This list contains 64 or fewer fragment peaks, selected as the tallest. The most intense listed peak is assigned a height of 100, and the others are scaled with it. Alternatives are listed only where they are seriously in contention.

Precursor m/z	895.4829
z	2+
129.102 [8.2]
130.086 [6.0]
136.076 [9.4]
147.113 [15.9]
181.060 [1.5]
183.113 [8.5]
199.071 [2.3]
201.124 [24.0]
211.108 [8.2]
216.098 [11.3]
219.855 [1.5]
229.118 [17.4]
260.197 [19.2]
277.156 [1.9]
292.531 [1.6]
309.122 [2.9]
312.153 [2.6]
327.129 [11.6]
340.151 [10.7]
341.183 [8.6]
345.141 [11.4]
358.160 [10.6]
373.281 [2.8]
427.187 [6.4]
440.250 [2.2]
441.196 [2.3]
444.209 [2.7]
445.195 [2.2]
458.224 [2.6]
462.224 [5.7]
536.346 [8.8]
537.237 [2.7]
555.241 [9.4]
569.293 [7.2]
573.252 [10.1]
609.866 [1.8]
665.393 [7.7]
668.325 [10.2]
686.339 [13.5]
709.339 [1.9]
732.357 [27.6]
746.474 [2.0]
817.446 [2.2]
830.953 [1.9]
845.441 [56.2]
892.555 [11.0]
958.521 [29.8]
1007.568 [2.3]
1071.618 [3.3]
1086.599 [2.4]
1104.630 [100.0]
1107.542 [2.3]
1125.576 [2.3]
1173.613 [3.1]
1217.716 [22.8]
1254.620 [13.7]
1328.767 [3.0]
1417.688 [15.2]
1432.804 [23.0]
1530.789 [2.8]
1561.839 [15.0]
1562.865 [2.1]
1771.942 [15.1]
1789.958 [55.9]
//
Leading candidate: EVESQLPDKVEYIIK
Assignment confidence: 0.99
Calculated monoisotopic mass: 1788.9509 Da | Precursor mass error: +0.2 ppm | Intensity explained: 79% | Bond coverage: 13 of 14 | Neutral mass: 1788.951 Da | Stretches of unproven order: K9-V10
Assignments: y1 at 147.11, y2 at 260.20, y3 at 373.28, y4 at 536.35, y5 at 665.39, y7 at 892.56, y8 at 1007.57, y9 at 1104.63, y10 at 1217.72, y12 at 1432.80, y13 at 1561.84, y14 2+ at 830.95, b2 at 229.12, b3 at 358.16, b4 at 445.20, b5 at 573.25, b6 at 686.34, b10 at 1125.58, b11 at 1254.62, b12 at 1417.69, b12 2+ at 709.34, b13 at 1530.79, y1-H2O at 129.10, y1-NH3 at 130.09, y11-NH3 at 1328.77, b2-H2O at 211.11, b3-H2O at 340.15, b4-H2O at 427.19, b5-H2O at 555.24, b6-H2O at 668.33, a2 at 201.12, precursor at 1789.96, SQ internal at 216.10, YI internal at 277.16, ESQ-H2O internal at 327.13, PDK internal at 341.18, ESQ internal at 345.14, PDKV internal at 440.25, VESQ internal at 444.21, ESQL internal at 458.22, PDKVE internal at 569.29, PDKVEY internal at 732.36, imm. Y at 136.08

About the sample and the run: The study covers Spodoptera frugiperda and Trichoplusia ni. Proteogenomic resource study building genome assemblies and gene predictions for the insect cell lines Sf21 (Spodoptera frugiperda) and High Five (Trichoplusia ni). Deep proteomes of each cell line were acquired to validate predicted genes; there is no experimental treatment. Sample details: strain: High Five; material: cells; extract: tryptic peptides, high pH reversed-phase prefractionated; method: MaxQuant Andromeda peak list, HCD FTMS. Digestion protease: trypsin. The software merged each recognised isotope cluster into one peak at charge 1.